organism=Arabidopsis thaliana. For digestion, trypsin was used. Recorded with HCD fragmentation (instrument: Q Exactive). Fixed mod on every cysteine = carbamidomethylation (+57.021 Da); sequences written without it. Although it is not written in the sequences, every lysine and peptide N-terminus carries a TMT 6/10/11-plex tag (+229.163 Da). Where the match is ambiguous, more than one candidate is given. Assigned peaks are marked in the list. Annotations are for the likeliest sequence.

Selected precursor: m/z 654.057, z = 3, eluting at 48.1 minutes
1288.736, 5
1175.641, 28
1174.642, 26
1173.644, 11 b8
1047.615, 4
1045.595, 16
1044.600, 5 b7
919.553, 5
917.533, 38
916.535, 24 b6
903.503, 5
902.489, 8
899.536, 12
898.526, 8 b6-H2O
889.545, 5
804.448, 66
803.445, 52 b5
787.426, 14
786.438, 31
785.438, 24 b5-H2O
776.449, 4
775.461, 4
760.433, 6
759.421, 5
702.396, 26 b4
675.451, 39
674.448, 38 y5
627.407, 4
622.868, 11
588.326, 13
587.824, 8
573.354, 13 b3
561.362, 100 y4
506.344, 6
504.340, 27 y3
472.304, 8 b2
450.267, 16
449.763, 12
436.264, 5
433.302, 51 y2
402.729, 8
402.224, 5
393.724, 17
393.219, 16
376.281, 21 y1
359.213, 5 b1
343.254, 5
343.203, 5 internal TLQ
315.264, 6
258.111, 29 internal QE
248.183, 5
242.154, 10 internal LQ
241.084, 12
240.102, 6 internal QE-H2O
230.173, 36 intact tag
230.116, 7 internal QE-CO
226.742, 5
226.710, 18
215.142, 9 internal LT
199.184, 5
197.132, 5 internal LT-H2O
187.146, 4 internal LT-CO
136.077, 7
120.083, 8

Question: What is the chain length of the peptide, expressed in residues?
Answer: 14 residues in total.

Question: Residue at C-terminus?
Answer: Lysine, written K.

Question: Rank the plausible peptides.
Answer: ELTETLQEIIGAGK (high)

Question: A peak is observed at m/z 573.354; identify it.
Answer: Peak at m/z 573.354, assigned b3: the first 3 residues (ELT), charge 1+.

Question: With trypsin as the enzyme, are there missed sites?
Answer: The peptide contains none.

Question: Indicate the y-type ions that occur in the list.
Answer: y1, y2, y3, y4 and y5.